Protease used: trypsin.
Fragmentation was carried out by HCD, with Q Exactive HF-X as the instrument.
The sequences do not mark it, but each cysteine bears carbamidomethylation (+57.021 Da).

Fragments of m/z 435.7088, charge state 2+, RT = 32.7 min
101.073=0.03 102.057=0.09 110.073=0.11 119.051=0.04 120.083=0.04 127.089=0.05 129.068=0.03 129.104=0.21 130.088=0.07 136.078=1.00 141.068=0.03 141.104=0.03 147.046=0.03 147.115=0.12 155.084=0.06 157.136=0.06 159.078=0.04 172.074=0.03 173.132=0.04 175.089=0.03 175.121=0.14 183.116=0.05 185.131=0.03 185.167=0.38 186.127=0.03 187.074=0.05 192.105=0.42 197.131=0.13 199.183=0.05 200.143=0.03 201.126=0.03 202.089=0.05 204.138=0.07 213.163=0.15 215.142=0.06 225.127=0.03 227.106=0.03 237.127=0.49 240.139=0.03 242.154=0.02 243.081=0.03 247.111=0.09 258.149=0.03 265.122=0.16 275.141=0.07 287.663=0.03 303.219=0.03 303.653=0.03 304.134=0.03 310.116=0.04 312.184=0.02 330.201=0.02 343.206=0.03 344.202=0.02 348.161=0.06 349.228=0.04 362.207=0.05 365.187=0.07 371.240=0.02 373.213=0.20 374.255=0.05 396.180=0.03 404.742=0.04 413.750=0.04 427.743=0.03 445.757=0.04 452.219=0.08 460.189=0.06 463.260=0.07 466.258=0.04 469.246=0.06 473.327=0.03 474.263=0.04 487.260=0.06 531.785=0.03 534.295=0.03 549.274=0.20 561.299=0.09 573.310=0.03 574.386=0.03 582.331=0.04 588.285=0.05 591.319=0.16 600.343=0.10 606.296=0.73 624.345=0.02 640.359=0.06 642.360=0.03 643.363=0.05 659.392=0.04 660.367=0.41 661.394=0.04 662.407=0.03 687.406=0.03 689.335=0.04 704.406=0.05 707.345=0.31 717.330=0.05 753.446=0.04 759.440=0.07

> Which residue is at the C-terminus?
Lysine, symbol K.

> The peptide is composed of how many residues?
A total of 7 residues.

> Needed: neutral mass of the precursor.
With 1.00728 as the proton mass, (m/z − 1.00728) × 2 = 869.403 Da.

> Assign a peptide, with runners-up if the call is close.
1) YTGPSW(diox)K (strong)

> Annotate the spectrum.
127.089 int GP-CO | 129.104 y1-H2O | 130.088 y1-NH3 | 136.078 imm(Y) | 141.068 int TG-H2O | 147.115 y1 | 155.084 int GP | 159.078 int TG | 237.127 a2 | 247.111 b2-H2O | 265.122 b2 | 275.141 y4^2 | 303.653 y5^2 | 304.134 b3-H2O | 348.161 y2-NH3 | 365.187 y2 | 452.219 y3 | 460.189 int GPSW(diox) | 549.274 y4 | 588.285 y5-H2O | 606.296 y5 | 689.335 y6-H2O | 707.345 y6